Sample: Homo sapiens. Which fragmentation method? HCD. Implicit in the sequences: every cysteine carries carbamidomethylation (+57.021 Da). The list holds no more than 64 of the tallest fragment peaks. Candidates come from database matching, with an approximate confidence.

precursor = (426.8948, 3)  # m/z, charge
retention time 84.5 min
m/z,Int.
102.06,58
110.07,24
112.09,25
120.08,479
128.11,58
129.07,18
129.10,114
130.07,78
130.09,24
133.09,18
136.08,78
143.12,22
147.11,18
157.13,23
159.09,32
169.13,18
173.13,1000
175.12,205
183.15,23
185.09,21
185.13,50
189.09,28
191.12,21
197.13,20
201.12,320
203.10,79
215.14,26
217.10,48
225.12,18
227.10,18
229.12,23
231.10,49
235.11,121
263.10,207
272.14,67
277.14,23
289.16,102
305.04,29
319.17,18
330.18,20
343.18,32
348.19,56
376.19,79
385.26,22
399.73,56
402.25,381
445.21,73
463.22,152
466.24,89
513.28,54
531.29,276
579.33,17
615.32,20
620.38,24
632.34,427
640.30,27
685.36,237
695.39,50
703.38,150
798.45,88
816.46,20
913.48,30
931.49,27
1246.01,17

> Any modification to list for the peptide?
Negative.

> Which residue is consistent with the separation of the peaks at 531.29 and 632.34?
The two peaks differ by 101.05; this matches threonine (T), residue mass 101.05.

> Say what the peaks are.
mz,ion
102.06,imm(E)
112.09,imm(R-NH3)
120.08,imm(F)
157.13,internal IA-CO
173.13,a2
175.12,y1
185.13,internal IA
201.12,b2
203.10,internal TE-CO
229.12,internal DI
231.10,internal TE
235.11,internal FD-CO
263.10,internal FD
272.14,y2-NH3
289.16,y2
330.18,b3-H2O
343.18,y6-H2O++
348.19,b3
376.19,internal IFD
399.73,y7-H2O++
402.25,y3
445.21,b4-H2O
463.22,b4
513.28,y4-H2O
531.29,y4
615.32,y5-NH3
632.34,y5
685.36,y6-H2O
703.38,y6
798.45,y7-H2O
816.46,y7
913.48,y8-H2O
931.49,y8

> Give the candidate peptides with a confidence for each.
SIFDIATELNR [0.99]